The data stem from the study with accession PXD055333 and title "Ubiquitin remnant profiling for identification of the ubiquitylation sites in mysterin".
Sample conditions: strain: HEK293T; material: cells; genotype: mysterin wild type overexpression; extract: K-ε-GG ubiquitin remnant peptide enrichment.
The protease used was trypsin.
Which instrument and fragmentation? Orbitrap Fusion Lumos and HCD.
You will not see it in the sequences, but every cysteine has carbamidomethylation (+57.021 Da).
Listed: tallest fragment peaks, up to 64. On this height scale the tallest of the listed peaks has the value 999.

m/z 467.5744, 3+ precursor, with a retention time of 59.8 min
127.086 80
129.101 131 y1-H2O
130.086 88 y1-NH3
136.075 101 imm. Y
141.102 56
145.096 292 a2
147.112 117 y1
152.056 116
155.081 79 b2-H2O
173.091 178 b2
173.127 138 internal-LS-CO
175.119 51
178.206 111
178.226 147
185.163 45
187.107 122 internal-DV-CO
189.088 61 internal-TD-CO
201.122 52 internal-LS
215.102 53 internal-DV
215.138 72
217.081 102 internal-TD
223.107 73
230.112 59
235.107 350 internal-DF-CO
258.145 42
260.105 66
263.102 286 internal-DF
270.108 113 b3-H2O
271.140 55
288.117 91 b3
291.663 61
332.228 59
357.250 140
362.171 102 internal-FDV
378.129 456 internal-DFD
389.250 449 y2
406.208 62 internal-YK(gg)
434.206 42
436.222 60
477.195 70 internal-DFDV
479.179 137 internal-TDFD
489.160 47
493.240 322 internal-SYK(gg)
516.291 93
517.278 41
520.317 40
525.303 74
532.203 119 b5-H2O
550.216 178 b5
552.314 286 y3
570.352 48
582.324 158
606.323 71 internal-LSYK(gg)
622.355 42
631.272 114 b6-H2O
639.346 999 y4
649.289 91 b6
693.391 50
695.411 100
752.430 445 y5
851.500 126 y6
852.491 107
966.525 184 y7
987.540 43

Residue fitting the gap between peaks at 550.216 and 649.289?
The gap is 99.073, which matches valine (V), residue mass 99.068.

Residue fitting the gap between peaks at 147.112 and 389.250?
The residue matching the gap of 242.138 is lysine (K) with a diglycine remnant of ubiquitin, residue mass 242.138.

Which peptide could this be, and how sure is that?
ATDFDVLSYK(gg)K (prob. 99%)

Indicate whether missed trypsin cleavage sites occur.
No missed sites.